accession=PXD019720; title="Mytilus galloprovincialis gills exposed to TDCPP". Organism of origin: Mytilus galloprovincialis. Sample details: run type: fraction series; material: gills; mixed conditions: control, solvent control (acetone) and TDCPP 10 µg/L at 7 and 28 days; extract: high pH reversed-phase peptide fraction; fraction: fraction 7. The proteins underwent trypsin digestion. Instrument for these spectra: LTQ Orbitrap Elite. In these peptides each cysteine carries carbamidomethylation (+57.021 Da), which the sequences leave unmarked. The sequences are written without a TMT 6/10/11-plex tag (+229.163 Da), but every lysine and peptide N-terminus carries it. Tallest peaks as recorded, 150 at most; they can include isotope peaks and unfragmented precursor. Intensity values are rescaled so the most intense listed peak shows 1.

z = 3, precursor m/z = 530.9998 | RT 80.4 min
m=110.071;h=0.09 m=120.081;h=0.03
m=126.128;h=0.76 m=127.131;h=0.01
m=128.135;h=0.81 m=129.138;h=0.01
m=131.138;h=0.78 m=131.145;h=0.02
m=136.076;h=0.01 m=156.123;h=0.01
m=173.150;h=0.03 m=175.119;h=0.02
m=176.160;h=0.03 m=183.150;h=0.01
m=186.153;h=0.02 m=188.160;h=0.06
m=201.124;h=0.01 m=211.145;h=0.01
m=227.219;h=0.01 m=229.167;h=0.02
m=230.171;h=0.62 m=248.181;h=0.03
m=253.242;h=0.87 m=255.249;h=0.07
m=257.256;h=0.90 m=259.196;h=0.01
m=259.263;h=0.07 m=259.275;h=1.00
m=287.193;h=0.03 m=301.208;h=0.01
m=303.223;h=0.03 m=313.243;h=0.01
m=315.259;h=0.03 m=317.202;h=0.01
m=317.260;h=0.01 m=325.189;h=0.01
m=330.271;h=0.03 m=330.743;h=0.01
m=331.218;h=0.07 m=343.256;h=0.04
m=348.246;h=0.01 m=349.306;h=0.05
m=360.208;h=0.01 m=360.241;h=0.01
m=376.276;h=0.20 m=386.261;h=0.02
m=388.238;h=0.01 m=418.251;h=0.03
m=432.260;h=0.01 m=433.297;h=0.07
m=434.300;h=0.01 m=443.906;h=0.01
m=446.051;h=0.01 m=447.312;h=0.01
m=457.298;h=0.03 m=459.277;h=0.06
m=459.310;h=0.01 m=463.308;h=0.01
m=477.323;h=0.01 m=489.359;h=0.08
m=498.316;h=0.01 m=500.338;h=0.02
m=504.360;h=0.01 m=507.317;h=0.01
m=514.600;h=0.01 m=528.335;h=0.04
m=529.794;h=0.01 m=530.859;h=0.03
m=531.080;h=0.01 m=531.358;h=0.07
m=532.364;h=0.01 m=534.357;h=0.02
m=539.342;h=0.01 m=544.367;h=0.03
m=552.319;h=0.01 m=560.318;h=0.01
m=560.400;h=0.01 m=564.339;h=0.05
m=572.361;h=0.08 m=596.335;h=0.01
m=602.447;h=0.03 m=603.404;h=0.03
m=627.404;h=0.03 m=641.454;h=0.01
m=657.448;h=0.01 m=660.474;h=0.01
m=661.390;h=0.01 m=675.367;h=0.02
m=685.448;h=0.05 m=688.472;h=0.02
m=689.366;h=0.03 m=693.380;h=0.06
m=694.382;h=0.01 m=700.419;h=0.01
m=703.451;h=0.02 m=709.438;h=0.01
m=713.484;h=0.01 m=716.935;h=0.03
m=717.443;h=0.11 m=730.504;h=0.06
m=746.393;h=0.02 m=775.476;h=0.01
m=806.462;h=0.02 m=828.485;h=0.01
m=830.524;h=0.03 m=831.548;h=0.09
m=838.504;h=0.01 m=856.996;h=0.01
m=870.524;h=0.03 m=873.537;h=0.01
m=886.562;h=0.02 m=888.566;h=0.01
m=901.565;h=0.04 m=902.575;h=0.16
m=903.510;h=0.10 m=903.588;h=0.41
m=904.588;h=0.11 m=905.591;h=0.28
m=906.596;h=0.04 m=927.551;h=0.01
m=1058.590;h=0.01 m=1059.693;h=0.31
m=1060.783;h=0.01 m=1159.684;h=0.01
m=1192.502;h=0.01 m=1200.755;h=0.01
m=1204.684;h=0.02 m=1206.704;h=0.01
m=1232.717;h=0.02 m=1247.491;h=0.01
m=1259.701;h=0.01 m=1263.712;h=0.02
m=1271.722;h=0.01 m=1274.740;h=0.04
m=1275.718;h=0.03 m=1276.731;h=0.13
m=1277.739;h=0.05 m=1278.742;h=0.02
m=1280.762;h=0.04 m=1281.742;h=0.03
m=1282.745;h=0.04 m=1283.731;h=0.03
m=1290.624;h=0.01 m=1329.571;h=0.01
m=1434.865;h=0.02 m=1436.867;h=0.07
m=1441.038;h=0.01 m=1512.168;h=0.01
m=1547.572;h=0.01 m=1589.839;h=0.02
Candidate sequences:
#1 TKPLEGMK, 0.90
Formula: C63[13C]12H130N13[15N]3O18S
Share of listed intensity explained: 34%
Bond coverage: 7 of 7
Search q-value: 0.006
From protein: Poly [ADP-ribose] polymerase (MGAL_10B060864, A0A8B6H758)
Protein positions: 370-377
Organism: Mytilus galloprovincialis
Fragment annotation:
  376.276 y1
  507.317 y2
  564.339 y3
  693.380 y4
  806.462 y5
  903.510 y6
  331.218 b1
  688.472 b2
  675.367 y4-18
  303.223 a1
  660.474 a2
  230.171 cleaved tag
  126.128 reporter ion
  127.131 reporter ion
  128.135 reporter ion
  129.138 reporter ion
  131.138 reporter ion
  131.145 reporter ion
  694.382 y4 M+1